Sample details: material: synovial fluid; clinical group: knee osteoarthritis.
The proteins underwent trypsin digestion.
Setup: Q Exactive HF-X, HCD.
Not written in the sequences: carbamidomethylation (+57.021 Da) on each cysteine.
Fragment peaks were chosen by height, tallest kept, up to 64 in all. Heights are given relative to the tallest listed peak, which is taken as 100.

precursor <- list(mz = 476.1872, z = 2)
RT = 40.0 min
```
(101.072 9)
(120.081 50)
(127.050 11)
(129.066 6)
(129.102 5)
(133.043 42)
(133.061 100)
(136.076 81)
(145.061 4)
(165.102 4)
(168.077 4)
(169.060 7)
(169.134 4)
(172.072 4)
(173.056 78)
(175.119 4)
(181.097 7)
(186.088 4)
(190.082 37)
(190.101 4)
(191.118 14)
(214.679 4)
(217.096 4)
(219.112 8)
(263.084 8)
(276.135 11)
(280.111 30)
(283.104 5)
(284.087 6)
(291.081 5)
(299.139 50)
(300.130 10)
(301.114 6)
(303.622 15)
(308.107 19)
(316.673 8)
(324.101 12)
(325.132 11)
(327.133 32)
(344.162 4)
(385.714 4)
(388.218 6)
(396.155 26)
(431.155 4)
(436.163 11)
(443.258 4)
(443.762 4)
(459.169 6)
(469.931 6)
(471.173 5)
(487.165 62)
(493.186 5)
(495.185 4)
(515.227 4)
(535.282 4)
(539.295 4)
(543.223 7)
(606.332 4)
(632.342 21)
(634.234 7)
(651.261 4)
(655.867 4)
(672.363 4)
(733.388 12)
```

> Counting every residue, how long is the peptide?
Number of residues: 7.

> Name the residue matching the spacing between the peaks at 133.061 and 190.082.
Observed 57.021, residue mass 57.021, matched to glycine (G).

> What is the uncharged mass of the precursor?
That works out to 950.360 Da: (m/z − 1.00728) × 2.

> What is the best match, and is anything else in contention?
YYCFQGN
Reliability: 95%
Could also be: n/a

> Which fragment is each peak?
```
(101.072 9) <immonium Q>
(120.081 50) <immonium F>
(127.050 11) <unknown>
(129.066 6) <unknown>
(129.102 5) <unknown>
(133.043 42) <immonium C(cam)>
(133.061 100) <y1>
(136.076 81) <immonium Y>
(145.061 4) <unknown>
(165.102 4) <unknown>
(168.077 4) <unknown>
(169.060 7) <unknown>
(169.134 4) <unknown>
(172.072 4) <y2-H2O>
(173.056 78) <y2-NH3>
(175.119 4) <unknown>
(181.097 7) <unknown>
(186.088 4) <QG internal>
(190.082 37) <y2>
(190.101 4) <unknown>
(191.118 14) <unknown>
(214.679 4) <unknown>
(217.096 4) <unknown>
(219.112 8) <unknown>
(263.084 8) <unknown>
(276.135 11) <FQ internal>
(280.111 30) <CF-CO internal>
(283.104 5) <unknown>
(284.087 6) <unknown>
(291.081 5) <unknown>
(299.139 50) <a2>
(300.130 10) <y3-H2O>
(301.114 6) <y3-NH3>
(303.622 15) <unknown>
(308.107 19) <CF internal>
(316.673 8) <unknown>
(324.101 12) <YC internal>
(325.132 11) <unknown>
(327.133 32) <b2>
(344.162 4) <unknown>
(385.714 4) <unknown>
(388.218 6) <unknown>
(396.155 26) <unknown>
(431.155 4) <unknown>
(436.163 11) <CFQ internal>
(443.258 4) <unknown>
(443.762 4) <unknown>
(459.169 6) <a3>
(469.931 6) <unknown>
(471.173 5) <YCF internal>
(487.165 62) <b3>
(493.186 5) <CFQG internal>
(495.185 4) <unknown>
(515.227 4) <unknown>
(535.282 4) <unknown>
(539.295 4) <unknown>
(543.223 7) <unknown>
(606.332 4) <unknown>
(632.342 21) <unknown>
(634.234 7) <b4>
(651.261 4) <unknown>
(655.867 4) <unknown>
(672.363 4) <unknown>
(733.388 12) <unknown>
```

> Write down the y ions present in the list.
y1 and y2.